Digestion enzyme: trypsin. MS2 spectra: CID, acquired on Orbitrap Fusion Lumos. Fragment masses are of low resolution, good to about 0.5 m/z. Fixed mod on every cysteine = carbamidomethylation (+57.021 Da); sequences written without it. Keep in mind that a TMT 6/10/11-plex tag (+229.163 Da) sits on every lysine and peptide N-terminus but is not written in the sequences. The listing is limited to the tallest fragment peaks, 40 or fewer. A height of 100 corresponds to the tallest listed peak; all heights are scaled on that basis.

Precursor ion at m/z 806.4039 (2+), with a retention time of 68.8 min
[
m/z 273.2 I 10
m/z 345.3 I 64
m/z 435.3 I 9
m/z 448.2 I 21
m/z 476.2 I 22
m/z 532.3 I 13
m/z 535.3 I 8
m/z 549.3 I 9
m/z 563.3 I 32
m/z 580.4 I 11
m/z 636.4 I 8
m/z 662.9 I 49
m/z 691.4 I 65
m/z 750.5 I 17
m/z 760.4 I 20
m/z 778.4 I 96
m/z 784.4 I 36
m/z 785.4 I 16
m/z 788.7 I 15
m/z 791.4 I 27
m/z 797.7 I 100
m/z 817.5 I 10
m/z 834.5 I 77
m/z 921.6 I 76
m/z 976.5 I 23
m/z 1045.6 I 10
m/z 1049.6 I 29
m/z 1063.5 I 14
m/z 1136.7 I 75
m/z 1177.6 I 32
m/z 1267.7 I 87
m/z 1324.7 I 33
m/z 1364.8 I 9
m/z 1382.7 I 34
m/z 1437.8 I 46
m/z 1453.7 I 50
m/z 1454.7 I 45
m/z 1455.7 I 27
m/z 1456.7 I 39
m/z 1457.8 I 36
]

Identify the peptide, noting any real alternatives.
DMSQSPTSNFIR (confidence 99%)

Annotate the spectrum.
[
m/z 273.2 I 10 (unknown)
m/z 345.3 I 64 (b1)
m/z 435.3 I 9 (y3)
m/z 448.2 I 21 (a2)
m/z 476.2 I 22 (b2)
m/z 532.3 I 13 (y4-NH3)
m/z 535.3 I 8 (a3)
m/z 549.3 I 9 (y4)
m/z 563.3 I 32 (b3)
m/z 580.4 I 11 (unknown)
m/z 636.4 I 8 (y5)
m/z 662.9 I 49 (unknown)
m/z 691.4 I 65 (b4)
m/z 750.5 I 17 (a5)
m/z 760.4 I 20 (b5-H2O)
m/z 778.4 I 96 (b5)
m/z 784.4 I 36 (unknown)
m/z 785.4 I 16 (unknown)
m/z 788.7 I 15 (unknown)
m/z 791.4 I 27 (unknown)
m/z 797.7 I 100 (precursor-H2O 2+)
m/z 817.5 I 10 (y7-NH3)
m/z 834.5 I 77 (y7)
m/z 921.6 I 76 (y8)
m/z 976.5 I 23 (b7)
m/z 1045.6 I 10 (b8-H2O)
m/z 1049.6 I 29 (y9)
m/z 1063.5 I 14 (b8)
m/z 1136.7 I 75 (y10)
m/z 1177.6 I 32 (b9)
m/z 1267.7 I 87 (y11)
m/z 1324.7 I 33 (b10)
m/z 1364.8 I 9 (unknown)
m/z 1382.7 I 34 (unknown)
m/z 1437.8 I 46 (b11)
m/z 1453.7 I 50 (unknown)
m/z 1454.7 I 45 (unknown)
m/z 1455.7 I 27 (unknown)
m/z 1456.7 I 39 (unknown)
m/z 1457.8 I 36 (unknown)
]

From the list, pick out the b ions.
b1, b2, b3, b4, b5, b7, b8, b9, b10 and b11.

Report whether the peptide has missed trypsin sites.
No missed cleavages.

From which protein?
Dedicator of cytokinesis protein 10 (DOCK10, Q96BY6), residues 873 to 884.